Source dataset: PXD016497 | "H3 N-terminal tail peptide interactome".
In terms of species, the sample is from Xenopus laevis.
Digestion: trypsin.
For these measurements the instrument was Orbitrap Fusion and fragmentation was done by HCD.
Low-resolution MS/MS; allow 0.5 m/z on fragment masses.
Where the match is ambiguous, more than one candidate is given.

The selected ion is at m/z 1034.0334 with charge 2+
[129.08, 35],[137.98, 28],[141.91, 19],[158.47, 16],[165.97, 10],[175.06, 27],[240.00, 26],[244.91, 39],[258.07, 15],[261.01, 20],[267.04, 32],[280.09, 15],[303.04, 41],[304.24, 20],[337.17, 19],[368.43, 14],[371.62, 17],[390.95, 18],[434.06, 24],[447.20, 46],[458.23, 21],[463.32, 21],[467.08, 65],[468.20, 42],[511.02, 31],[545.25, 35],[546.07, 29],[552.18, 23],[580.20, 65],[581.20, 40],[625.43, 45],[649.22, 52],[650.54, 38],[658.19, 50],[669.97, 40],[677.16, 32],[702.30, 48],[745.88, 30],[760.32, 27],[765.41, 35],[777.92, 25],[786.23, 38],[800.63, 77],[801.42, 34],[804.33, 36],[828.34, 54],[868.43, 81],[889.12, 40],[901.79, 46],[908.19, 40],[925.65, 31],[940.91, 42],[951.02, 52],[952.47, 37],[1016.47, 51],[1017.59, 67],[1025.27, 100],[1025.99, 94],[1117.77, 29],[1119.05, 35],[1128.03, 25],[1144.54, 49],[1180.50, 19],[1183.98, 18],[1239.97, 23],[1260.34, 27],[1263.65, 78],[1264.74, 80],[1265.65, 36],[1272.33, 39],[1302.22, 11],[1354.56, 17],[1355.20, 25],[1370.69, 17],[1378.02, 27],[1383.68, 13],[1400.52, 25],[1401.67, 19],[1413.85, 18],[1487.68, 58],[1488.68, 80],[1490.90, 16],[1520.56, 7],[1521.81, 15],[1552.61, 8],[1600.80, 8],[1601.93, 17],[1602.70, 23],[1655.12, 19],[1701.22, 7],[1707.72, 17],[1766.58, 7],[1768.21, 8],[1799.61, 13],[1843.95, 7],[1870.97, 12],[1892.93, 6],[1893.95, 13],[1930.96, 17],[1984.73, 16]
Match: HEEAISHFTQSVGVIEKR, probability 99%
Chemical formula: C90H143N27O29; Share of listed intensity explained: 23%; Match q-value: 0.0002; Neutral mass: 2066.052 Da; Residues whose order the peaks leave open: H1-E2, E3-A4, F8-Q10, S11-V14, I15-E16
Peak annotations: 175.06 [y1], 267.04 [b2], 303.04 [y2], 467.08 [b4], 545.25 [y4], 552.18 [a5], 580.20 [b5], 649.22 [b6-H2O], 786.23 [b7-H2O], 804.33 [b7], 1025.27 [parent-H2O^2+], 1180.50 [b10], 1263.65 [y11], 1383.68 [y12-NH3], 1400.52 [y12], 1401.67 [y12 isotope], 1487.68 [y13], 1600.80 [y14], 1892.93 [b17]